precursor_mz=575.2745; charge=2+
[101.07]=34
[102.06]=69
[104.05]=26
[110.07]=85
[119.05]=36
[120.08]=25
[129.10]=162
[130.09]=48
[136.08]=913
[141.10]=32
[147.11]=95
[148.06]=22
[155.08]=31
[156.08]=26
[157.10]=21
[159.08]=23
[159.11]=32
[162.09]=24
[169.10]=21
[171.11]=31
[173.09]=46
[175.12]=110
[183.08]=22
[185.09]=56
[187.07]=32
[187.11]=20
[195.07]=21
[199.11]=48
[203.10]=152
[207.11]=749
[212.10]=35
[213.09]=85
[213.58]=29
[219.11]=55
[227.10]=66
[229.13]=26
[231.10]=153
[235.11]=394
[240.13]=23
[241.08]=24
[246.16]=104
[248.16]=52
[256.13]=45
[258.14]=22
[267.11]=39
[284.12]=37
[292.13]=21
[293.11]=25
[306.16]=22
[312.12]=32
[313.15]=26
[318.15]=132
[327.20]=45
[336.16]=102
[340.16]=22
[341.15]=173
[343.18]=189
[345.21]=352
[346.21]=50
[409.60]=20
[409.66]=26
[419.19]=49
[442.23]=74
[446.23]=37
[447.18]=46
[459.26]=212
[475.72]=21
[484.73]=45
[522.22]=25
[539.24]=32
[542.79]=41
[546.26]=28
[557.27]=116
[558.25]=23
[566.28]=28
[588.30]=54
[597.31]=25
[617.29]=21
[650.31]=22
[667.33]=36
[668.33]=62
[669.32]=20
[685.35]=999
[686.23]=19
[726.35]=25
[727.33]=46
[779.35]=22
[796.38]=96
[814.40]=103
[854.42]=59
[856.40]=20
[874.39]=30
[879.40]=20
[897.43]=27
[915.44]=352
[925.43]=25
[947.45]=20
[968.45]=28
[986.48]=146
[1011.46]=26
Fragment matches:
y1: 147.11
y2: 248.16
y3: 345.21
y4: 459.26
y5: 588.30
y6: 685.35
y6++: 343.18
y7: 814.40
y8: 915.44
y9: 986.48
b2: 235.11
b3: 336.16
y1-H2O: 129.10
y1-NH3: 130.09
y3-H2O: 327.20
y4-NH3: 442.23
y6-H2O: 667.33
y6-NH3: 668.33
y7-H2O: 796.38
y8-H2O: 897.43
y9-H2O++: 484.73
b3-H2O: 318.15
b4-H2O: 447.18
a2: 207.11
precursor-H2O++: 566.28
int AT-H2O: 155.08
int PT-CO: 171.11
int AT: 173.09
int PT: 199.11
int TE-CO: 203.10
int NP: 212.10
int TE-H2O: 213.09
int EP: 227.10
int TE: 231.10
int PEN: 341.15
immonium E: 102.06
immonium Y: 136.08
Match: YATEPENPTK (secure, 99%)
Mods: none | Chemical formula: C50H76N12O19 | Theoretical neutral mass: 1148.5350 Da | Intensity explained: 75% | Bond coverage: 9 of 9 | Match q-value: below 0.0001 | Measured neutral mass: 1148.534 Da

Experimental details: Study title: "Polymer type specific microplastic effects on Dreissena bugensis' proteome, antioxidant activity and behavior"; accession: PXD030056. The sample was sourced from Dreissena rostriformis bugensis. Recorded for this sample: material: digestive gland. Enzyme: trypsin. The instrument used was Q Exactive HF-X.